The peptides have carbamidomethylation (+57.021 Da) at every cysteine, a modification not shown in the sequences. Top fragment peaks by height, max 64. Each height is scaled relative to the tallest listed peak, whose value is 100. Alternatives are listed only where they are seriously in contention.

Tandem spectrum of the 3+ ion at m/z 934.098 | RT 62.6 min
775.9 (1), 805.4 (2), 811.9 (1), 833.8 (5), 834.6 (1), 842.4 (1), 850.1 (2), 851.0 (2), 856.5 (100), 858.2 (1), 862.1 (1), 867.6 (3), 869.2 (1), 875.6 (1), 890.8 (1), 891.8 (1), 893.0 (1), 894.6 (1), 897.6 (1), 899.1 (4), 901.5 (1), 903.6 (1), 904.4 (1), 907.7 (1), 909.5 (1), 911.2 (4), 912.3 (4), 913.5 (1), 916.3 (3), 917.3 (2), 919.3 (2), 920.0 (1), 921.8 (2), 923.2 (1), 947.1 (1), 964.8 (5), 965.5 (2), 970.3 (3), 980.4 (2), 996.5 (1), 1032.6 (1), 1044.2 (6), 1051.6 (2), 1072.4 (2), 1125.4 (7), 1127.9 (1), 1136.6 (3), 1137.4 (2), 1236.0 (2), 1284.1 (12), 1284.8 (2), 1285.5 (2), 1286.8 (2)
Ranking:
1. AYPGYYFTGDGAHRTEGGYYQITGR, probability 0.90
Elemental formula: C127H174N34O39
Share of listed intensity explained: 51%
Bonds covered: 1 of 24
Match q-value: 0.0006
Order not shown by the fragments: A1-Y2, P3-R25
Peak labels:
* 856.5 = y23(3+)
* 1284.1 = y23(2+)

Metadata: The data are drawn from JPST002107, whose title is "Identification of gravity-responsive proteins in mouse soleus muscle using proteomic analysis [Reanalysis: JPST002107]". The sample was prepared from Mus musculus. Conditions of this sample: strain: C57BL/6J; material: soleus muscle; treatment: hypergravity. The protease used was trypsin. Data were collected on LTQ Orbitrap Elite. Fragment tolerance: 0.5 m/z.